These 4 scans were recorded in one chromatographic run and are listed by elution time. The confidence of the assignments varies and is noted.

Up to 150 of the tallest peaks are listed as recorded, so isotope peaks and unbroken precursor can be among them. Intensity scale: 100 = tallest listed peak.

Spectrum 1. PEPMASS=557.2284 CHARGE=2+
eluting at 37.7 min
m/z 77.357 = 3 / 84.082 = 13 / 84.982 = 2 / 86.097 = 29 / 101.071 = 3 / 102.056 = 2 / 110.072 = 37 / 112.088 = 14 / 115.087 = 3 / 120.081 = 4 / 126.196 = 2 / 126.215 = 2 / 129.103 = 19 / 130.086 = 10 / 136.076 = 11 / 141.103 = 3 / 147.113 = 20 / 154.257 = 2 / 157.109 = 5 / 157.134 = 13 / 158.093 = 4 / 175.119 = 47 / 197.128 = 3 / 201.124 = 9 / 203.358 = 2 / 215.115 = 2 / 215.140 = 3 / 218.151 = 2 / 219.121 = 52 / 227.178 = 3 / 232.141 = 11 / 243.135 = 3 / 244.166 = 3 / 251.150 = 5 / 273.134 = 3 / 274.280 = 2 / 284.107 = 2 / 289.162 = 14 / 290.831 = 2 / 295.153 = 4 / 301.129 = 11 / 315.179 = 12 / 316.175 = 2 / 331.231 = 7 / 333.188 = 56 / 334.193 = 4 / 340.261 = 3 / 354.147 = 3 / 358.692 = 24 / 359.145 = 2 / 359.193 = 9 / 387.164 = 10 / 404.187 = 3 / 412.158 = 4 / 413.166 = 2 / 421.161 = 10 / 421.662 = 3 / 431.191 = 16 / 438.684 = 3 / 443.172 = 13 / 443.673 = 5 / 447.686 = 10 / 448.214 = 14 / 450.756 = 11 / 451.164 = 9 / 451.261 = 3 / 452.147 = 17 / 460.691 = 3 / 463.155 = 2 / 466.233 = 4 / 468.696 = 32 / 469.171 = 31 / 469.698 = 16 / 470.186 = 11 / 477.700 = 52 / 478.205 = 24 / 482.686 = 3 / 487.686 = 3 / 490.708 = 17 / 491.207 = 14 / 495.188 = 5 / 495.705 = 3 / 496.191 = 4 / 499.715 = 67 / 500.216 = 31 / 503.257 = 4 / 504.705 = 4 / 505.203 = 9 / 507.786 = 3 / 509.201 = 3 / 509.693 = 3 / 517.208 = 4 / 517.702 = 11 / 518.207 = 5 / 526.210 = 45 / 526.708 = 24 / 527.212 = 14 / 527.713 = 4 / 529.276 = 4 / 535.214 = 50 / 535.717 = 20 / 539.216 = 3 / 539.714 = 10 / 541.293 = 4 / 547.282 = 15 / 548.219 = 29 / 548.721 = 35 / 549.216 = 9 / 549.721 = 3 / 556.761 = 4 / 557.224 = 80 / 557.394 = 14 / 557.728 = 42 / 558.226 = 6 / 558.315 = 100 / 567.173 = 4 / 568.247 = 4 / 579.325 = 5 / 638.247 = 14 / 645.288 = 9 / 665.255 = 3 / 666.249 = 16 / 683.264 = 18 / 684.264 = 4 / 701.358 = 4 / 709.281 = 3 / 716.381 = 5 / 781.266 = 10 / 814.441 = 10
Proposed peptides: no confident match

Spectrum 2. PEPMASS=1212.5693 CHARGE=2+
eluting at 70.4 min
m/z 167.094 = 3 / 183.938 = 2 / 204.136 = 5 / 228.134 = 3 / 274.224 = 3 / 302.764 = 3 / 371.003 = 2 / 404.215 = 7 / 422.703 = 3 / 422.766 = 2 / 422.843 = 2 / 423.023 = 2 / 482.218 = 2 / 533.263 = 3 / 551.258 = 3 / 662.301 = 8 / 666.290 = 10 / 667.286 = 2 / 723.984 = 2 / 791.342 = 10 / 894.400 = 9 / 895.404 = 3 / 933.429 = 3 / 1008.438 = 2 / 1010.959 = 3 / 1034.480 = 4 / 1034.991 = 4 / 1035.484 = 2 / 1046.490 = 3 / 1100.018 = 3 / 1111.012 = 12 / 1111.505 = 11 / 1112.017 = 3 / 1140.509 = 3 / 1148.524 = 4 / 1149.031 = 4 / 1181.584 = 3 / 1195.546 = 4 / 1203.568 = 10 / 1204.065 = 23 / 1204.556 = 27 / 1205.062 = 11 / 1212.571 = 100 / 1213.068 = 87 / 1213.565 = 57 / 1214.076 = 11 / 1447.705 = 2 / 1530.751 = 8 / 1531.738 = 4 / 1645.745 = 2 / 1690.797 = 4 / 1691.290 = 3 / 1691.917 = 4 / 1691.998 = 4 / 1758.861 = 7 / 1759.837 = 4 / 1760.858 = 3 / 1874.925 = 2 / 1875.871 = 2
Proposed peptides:
1. NLEH(cam)DLDNLREQVEEEAEGK | 70%
Ions assigned:
- 204.136: y2
- 228.134: b2
- 404.215: y4
- 533.263: y5
- 551.258: b4
- 662.301: y6
- 666.290: b5
- 791.342: y7
- 894.400: b7
- 895.404: b7 isotope
- 1008.438: b8
- 1010.959: b16++
- 1034.480: y17++
- 1046.490: b17++
- 1111.012: b18++
- 1111.505: b18++ isotope
- 1203.568: p-H2O++
- 1204.065: p-NH3++
- 1204.556: p-NH3++ isotope
- 1205.062: p-NH3++ 2nd isotope
- 1212.571: p++
- 1213.068: p++ isotope
- 1213.565: p++ 2nd isotope
- 1214.076: p++ 3rd isotope
- 1530.751: y13
- 1645.745: y14
- 1758.861: y15

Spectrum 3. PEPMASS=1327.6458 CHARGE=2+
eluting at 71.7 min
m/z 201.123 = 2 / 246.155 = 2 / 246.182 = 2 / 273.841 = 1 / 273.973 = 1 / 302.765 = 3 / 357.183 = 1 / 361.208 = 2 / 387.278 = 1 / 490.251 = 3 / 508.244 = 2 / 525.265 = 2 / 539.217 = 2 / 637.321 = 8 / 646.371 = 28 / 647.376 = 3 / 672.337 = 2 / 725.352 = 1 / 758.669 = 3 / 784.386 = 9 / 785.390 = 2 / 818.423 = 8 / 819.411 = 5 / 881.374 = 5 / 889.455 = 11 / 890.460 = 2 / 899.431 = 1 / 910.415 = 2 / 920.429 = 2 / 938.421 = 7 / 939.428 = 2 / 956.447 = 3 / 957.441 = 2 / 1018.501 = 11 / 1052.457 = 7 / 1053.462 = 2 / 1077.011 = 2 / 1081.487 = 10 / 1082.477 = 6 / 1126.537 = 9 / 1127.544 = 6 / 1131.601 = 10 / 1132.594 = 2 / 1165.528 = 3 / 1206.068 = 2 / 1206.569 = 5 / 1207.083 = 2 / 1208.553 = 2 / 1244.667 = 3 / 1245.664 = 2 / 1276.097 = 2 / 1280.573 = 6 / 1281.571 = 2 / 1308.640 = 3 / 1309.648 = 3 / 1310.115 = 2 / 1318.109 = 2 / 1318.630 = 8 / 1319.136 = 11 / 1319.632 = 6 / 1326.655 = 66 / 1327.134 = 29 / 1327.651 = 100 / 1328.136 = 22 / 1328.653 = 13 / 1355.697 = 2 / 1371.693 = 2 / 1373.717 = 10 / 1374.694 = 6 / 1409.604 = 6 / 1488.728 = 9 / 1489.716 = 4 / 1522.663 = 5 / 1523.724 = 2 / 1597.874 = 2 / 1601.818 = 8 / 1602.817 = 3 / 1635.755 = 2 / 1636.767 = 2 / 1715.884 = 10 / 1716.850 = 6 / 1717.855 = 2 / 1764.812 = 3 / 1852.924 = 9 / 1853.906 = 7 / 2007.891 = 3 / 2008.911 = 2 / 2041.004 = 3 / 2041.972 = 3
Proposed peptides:
1. IENQQGMHNLDEIIEAGDGIMVAR as its M+1 isotope | 99%
Modified residues: none | Explained intensity: 41% | Backbone bonds with an ion: 15 of 23 | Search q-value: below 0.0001 | From protein: Pyruvate kinase (Pyk, O62619) | Protein positions: 274-297 | Stretches of unproven order: I1-E2, G6-M7, G17-D18, G19-V22, A23-R24
Ions assigned:
- 246.155: y2
- 357.183: b3
- 646.371: y6
- 647.376: y6 isotope
- 818.423: y8
- 889.455: y9
- 890.460: y9 isotope
- 910.415: a8
- 938.421: b8
- 939.428: b8 isotope
- 1018.501: y10
- 1052.457: b9
- 1053.462: b9 isotope
- 1131.601: y11
- 1165.528: b10
- 1206.068: y22++
- 1206.569: y22++ isotope
- 1244.667: y12
- 1245.664: y12 isotope
- 1280.573: b11
- 1281.571: b11 isotope
- 1318.109: p-H2O++
- 1318.630: p-NH3++
- 1319.136: p-NH3++ isotope
- 1319.632: p-NH3++ 2nd isotope
- 1327.134: p++
- 1355.697: y13-H2O
- 1373.717: y13
- 1409.604: b12
- 1488.728: y14
- 1601.818: y15
- 1602.817: y15 isotope
- 1635.755: b14
- 1636.767: b14 isotope
- 1715.884: y16
- 1764.812: b15
- 1852.924: y17
- 2007.891: b18
- 2041.004: y19

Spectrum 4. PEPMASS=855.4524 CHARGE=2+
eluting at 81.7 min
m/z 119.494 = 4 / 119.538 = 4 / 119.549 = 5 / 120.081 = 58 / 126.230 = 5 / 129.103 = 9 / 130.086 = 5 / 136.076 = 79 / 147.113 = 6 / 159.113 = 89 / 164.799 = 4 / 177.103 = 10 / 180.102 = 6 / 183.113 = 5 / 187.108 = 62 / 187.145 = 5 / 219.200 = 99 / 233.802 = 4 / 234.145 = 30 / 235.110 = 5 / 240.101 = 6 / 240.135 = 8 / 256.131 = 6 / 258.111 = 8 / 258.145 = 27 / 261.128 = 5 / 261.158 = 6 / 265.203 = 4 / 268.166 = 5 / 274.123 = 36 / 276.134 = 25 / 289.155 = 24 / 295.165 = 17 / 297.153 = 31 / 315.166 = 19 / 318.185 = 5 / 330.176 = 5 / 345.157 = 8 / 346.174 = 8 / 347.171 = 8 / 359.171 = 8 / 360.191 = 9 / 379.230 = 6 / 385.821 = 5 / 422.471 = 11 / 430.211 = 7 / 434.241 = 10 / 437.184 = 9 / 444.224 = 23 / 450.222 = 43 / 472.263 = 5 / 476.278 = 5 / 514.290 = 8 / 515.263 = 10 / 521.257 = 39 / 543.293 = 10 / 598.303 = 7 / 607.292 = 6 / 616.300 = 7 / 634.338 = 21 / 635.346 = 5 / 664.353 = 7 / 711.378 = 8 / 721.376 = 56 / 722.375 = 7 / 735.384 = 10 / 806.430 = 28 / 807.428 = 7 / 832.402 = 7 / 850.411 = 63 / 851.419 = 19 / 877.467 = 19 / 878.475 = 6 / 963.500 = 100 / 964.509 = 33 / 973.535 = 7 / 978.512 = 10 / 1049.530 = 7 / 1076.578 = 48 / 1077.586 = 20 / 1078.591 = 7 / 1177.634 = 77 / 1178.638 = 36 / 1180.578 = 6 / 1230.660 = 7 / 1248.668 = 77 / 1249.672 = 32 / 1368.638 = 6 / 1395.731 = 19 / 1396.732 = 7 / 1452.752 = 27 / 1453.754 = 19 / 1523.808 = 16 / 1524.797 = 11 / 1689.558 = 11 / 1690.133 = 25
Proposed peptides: not identified

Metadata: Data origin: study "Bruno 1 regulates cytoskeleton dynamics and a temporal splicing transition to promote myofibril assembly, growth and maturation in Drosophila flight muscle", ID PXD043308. The specimen is from Drosophila melanogaster. Digest: trypsin. Fragmentation was carried out by HCD, with Q Exactive HF as the instrument.